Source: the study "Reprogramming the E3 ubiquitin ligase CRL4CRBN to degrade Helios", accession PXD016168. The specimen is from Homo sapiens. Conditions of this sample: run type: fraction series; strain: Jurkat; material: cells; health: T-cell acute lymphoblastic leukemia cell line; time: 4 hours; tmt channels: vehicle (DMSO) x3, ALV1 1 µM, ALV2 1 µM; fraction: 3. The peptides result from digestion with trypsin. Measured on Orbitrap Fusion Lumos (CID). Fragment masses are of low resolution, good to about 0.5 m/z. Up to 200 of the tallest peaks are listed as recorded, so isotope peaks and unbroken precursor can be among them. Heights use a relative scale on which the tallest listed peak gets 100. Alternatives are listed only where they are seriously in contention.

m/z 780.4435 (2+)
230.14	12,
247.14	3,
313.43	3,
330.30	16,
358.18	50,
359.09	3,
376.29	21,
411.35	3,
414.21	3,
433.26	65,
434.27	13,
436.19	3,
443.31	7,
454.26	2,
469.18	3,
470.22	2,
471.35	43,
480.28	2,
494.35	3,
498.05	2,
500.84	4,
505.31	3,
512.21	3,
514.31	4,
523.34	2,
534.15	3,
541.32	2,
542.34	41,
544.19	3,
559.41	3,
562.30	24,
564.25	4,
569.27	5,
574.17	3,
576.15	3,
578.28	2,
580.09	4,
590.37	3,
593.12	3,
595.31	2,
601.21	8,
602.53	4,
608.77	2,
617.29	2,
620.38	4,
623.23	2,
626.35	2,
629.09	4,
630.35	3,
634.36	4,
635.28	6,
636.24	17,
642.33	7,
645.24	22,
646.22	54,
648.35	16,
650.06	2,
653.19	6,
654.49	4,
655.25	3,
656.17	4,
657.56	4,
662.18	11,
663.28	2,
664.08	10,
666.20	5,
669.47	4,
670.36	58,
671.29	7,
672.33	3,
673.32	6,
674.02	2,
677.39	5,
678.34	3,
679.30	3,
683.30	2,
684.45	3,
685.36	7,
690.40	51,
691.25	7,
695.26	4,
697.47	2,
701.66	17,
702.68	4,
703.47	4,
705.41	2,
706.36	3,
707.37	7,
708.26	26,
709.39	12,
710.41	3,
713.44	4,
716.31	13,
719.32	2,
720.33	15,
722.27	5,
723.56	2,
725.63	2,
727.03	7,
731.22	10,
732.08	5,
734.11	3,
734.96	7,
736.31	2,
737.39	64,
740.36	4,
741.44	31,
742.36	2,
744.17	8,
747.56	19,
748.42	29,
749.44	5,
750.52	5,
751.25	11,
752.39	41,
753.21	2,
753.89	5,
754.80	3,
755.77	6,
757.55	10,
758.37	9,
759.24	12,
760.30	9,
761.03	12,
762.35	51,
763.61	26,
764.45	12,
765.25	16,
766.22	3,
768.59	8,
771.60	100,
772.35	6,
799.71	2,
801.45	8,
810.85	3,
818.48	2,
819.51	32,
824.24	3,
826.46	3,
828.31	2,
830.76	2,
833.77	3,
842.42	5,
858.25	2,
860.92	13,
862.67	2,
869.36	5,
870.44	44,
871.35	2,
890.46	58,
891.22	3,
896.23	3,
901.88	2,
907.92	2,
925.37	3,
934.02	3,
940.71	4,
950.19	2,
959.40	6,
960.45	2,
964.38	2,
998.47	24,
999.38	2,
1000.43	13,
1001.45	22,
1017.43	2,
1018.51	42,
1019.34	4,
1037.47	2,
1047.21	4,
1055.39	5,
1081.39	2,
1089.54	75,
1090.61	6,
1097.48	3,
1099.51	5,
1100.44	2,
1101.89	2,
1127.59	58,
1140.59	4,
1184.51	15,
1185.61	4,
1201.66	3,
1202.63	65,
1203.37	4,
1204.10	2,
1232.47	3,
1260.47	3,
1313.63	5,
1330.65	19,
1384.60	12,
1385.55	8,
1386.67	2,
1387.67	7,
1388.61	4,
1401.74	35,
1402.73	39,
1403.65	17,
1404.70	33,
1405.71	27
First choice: (tmt)-QLAQAEQEGK(tmt) (prob. 99%)
PTMs: a TMT 6/10/11-plex tag on the N-terminus and a TMT 6/10/11-plex tag on K10 | Elemental formula: C61[13C]8H116N16[15N]2O22 | Mass error: +0.2 ppm | Explained intensity: 46% | Bonds covered: 9 of 9 | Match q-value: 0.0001 | Source protein: Centrosome-associated protein CEP250 (CEP250, Q9BV73) | Stretches of unproven order: none
Annotation:
| m/z | ion |
|---|---|
| 330.30 | a_1 |
| 358.18 | b_1 |
| 359.09 | b_1 isotope |
| 376.29 | y_1 |
| 433.26 | y_2 |
| 434.27 | y_2 isotope |
| 443.31 | a_2 |
| 454.26 | b_2-NH3 |
| 471.35 | b_2 |
| 514.31 | a_3 |
| 542.34 | b_3 |
| 562.30 | y_3 |
| 670.36 | b_4 |
| 671.29 | b_4 isotope |
| 673.32 | y_4-NH3 |
| 690.40 | y_4 |
| 691.25 | y_4 isotope |
| 741.44 | b_5 |
| 742.36 | b_5 isotope |
| 771.60 | p-H2O++ |
| 801.45 | y_5-H2O |
| 819.51 | y_5 |
| 870.44 | b_6 |
| 871.35 | b_6 isotope |
| 890.46 | y_6 |
| 998.47 | b_7 |
| 999.38 | b_7 isotope |
| 1000.43 | y_7-H2O |
| 1001.45 | y_7-NH3 |
| 1018.51 | y_7 |
| 1019.34 | y_7 isotope |
| 1089.54 | y_8 |
| 1090.61 | y_8 isotope |
| 1127.59 | b_8 |
| 1184.51 | b_9 |
| 1202.63 | y_9 |